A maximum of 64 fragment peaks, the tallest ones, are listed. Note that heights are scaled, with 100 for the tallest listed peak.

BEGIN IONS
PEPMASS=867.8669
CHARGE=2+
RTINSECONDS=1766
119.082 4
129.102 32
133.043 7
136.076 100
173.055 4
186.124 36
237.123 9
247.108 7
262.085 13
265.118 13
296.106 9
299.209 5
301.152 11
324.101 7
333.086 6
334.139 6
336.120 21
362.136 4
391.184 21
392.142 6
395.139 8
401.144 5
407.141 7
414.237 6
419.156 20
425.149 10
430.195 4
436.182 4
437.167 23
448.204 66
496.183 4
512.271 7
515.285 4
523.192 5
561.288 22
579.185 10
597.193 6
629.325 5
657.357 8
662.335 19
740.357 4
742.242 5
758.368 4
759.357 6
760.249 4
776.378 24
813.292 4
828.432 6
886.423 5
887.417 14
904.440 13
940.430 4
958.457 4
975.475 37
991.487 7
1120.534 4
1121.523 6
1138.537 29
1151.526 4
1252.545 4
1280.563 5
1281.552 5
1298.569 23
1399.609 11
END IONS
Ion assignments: 391.184 y3, 448.204 y4, 561.288 y5, 662.335 y6, 776.378 y7, 904.440 y8, 975.475 y9, 1138.537 y10, 1298.569 y11, 1399.609 y12, 173.055 b2, 336.120 b3, 437.167 b4, 597.193 b5, 430.195 y4-H2O, 758.368 y7-H2O, 759.357 y7-NH3, 886.423 y8-H2O, 887.417 y8-NH3, 958.457 y9-NH3, 1120.534 y10-H2O, 1280.563 y11-H2O, 1281.552 y11-NH3, 419.156 b4-H2O, 579.185 b5-H2O, 813.292 b7-H2O, 186.124 GK internal, 237.123 YT-CO internal, 247.108 YT-H2O internal, 262.085 TC[Carbamidomethyl] internal, 265.118 YT internal, 296.106 C[Carbamidomethyl]Y-CO internal, 299.209 LGK internal, 301.152 GKD internal, 324.101 C[Carbamidomethyl]Y internal, 395.139 C[Carbamidomethyl]YA internal, 407.141 YTC[Carbamidomethyl]-H2O internal, 414.237 LGKD internal, 425.149 YTC[Carbamidomethyl] internal, 496.183 TC[Carbamidomethyl]YA internal, 133.043 immonium C(cam), 136.076 immonium Y
Matches:
1. GDYTC[Carbamidomethyl]YAQNTLGKDE, 99%
Chemical formula: C72H107N19O29S; Theoretical neutral mass: 1733.7203 Da; Precursor error: -0.6 ppm; Bonds covered: 11 of 14; Stretches of unproven order: G1-D2, K13-E15

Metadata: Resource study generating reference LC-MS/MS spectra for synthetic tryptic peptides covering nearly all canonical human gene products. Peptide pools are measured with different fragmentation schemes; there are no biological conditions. Fragmentation = HCD. The sample consists of synthetic peptides.